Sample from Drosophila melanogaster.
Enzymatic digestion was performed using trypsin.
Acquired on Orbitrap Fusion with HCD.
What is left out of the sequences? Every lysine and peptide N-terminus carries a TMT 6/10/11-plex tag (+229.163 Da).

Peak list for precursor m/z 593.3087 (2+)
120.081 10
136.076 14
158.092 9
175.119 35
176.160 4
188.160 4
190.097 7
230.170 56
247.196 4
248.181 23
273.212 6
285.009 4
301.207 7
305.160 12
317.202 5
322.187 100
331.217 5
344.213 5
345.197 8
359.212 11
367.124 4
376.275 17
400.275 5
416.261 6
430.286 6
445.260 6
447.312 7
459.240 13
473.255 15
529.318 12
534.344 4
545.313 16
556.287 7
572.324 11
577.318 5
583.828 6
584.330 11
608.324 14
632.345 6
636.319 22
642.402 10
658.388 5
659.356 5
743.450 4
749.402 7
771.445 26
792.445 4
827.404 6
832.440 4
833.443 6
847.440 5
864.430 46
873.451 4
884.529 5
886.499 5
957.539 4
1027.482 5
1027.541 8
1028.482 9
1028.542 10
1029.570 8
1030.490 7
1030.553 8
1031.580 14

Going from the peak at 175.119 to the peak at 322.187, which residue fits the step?
The residue mass of phenylalanine (F) is 147.068, which matches the gap of 147.068.

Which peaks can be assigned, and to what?
| m/z | ion |
|---|---|
| 175.119 | y1 +R |
| 322.187 | y2 +F |
| 827.404 | y6 |
| 359.212 | b1 +E |
| 473.255 | b2 +N |
| 636.319 | b3 +Y |
| 749.402 | b4 +I |
| 864.430 | b5 +D |
| 158.092 | y1-17 |
| 305.160 | y2-17 |
| 331.217 | a1 |
| 445.260 | a2 |
| 608.324 | a3 |
| 120.081 | F immonium |
| 136.076 | Y immonium |
| 230.170 | cleaved tag |

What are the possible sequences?
1. ENYIDFR [high]